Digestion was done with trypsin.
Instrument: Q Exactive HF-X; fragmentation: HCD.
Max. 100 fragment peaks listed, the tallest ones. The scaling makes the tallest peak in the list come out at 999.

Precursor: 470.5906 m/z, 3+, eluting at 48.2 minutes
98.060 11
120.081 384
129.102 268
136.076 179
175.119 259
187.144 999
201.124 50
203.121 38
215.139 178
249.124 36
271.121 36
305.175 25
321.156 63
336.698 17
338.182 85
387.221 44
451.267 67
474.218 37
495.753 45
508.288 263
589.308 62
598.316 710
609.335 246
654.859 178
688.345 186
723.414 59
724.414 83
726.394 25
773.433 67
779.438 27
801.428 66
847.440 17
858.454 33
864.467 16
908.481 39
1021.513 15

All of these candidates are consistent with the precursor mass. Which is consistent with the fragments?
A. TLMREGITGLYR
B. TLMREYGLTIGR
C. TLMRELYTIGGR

Answer: A
Matched b and y ion counts: 13 for A, 6 for B and 6 for C.

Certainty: firm, 99%
Assigned peaks: 136.076 = imm. Y; 175.119 = y1; 187.144 = a2; 215.139 = b2; 305.175 = y5++; 321.156 = y2-NH3; 338.182 = y2; 451.267 = y3; 508.288 = y4; 589.308 = y10-H2O++; 598.316 = y10++; 609.335 = y5; 654.859 = y11++; 688.345 = b6; 773.433 = a7; 779.438 = y7; 801.428 = b7; 908.481 = y8